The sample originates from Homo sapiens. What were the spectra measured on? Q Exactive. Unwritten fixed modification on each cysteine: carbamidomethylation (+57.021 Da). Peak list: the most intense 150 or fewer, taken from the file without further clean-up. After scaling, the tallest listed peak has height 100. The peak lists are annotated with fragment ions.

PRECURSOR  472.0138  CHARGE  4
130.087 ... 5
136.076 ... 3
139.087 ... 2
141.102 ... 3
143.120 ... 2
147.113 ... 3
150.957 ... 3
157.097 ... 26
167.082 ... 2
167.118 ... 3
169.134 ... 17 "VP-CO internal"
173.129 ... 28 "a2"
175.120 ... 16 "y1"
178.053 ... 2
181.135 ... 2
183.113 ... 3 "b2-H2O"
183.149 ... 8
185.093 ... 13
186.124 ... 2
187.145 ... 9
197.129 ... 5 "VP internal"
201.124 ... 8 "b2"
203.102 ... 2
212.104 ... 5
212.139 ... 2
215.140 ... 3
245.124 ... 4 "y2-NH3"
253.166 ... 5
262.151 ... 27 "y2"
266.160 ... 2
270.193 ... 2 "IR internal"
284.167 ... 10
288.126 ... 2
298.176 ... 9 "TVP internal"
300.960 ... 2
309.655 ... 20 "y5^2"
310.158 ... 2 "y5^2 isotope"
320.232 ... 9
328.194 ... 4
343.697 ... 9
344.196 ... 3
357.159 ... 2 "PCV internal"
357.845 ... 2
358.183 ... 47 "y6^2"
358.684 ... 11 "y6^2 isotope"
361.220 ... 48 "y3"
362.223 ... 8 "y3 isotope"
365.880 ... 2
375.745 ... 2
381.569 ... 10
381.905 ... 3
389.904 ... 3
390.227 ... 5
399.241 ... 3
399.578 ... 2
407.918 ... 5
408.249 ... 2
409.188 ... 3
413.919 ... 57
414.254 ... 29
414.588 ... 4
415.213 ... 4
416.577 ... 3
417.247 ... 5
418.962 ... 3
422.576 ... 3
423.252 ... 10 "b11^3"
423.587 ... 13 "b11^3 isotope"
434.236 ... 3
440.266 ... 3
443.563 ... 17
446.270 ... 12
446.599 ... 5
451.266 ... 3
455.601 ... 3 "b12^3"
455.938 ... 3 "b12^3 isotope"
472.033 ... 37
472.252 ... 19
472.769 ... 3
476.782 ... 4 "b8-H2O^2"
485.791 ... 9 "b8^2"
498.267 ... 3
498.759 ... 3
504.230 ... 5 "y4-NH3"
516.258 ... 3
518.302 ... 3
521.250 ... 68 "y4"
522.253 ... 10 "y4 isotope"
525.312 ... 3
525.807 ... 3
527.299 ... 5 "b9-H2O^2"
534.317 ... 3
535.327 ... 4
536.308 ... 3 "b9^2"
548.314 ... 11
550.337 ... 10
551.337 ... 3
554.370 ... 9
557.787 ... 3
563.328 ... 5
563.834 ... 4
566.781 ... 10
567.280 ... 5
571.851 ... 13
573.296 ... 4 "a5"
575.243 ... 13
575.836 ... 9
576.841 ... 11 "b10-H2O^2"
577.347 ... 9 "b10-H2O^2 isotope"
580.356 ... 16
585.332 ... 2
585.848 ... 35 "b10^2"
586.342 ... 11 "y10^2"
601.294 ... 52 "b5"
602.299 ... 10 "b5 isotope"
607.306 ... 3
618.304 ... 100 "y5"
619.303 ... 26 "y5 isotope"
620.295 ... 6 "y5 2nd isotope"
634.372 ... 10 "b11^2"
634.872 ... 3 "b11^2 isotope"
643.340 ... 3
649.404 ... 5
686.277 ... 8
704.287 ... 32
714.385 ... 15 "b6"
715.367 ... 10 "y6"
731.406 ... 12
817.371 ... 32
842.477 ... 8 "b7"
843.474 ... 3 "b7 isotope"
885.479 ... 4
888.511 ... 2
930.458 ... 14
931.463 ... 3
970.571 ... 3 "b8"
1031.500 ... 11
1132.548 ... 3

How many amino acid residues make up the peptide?
16 residues in total.

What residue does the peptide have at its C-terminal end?
Arginine, i.e. R.

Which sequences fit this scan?
SIRDEIKKTVPPCVSR (99%)

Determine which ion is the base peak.
Ion y5 is the peak at m/z 618.304: the last 5 residues (PCVSR), charge 1+.

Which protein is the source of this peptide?
Enhancer of mRNA-decapping protein 4 (EDC4, Q6P2E9), residues 1042 to 1057.

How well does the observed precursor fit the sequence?
Theoretical m/z 472.0136; mass error +0.5 ppm.

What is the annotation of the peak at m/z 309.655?
The ion observed at m/z 309.655 is y5^2. It represents the last 5 residues (PCVSR), charge 2+.